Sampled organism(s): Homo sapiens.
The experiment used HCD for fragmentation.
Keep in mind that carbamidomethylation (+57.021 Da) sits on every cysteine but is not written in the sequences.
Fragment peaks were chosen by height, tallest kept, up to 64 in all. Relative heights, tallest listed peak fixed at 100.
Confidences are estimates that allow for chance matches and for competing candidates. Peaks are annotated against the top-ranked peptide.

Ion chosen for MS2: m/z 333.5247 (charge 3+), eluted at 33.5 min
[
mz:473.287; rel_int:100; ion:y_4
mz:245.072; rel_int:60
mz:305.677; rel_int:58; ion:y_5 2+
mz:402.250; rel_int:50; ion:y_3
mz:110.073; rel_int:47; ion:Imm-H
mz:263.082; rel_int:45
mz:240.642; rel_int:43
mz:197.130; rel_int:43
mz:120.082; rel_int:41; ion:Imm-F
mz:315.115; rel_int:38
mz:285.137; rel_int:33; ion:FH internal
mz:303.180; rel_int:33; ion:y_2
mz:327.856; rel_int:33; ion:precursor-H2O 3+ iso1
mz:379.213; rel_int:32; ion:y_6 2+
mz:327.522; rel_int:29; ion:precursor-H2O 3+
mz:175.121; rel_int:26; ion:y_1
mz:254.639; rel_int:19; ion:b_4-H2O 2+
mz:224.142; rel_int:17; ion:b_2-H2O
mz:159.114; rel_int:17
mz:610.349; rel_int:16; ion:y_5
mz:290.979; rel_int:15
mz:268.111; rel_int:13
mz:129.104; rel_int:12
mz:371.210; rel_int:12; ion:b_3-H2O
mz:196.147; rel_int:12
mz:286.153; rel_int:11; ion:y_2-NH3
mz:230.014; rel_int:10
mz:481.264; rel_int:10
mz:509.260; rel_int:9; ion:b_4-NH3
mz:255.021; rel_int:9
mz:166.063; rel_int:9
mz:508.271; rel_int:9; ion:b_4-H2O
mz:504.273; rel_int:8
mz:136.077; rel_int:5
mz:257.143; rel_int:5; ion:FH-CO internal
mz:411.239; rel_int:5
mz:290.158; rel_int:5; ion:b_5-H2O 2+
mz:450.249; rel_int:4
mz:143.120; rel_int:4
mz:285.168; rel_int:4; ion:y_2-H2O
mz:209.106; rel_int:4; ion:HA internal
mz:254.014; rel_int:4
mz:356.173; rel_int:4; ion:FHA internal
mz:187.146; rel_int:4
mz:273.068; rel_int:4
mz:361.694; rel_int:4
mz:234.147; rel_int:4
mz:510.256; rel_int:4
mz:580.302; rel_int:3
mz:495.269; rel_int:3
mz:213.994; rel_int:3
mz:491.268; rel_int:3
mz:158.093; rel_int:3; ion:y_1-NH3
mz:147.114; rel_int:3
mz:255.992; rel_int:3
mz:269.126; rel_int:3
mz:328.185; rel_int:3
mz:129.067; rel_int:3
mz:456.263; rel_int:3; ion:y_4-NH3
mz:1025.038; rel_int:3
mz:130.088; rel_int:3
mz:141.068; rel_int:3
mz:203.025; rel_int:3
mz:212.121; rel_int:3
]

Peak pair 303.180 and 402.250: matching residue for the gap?
Delta = 99.070; match: valine (V) (residue mass 99.068).

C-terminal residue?
Arginine (R)

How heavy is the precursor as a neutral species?
997.552 Da [(m/z − 1.00728) × 3].

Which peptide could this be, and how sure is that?
QLFHAVQR (almost certain, 99%)